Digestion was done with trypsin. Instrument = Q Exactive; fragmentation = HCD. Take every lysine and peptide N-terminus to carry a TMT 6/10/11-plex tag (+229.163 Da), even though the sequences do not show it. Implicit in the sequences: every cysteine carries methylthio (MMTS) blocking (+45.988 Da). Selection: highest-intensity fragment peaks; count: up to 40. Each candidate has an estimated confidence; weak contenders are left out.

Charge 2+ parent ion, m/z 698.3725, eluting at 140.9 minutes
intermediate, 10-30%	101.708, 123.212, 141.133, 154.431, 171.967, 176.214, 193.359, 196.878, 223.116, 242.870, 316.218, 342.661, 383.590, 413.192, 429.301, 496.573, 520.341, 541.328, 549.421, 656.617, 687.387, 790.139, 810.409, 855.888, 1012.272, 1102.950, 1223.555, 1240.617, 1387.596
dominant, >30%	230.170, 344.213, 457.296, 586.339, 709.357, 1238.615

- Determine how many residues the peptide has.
  Length: 8 residues.

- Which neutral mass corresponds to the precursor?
  1394.730 Da, i.e. (m/z − 1.00728) × 2.

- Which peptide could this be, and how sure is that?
  NLETPSCK (confidence 95%)

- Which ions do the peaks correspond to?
  709.357  y4
810.409  y5
344.213  b1
457.296  b2
586.339  b3
687.387  b4
316.218  a1
429.301  a2
230.170  cleaved tag

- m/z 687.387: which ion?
  The ion b4 gives the peak at m/z 687.387; it corresponds to the first 4 residues (NLET), charge 1+.

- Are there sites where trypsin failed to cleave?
  Count: 0.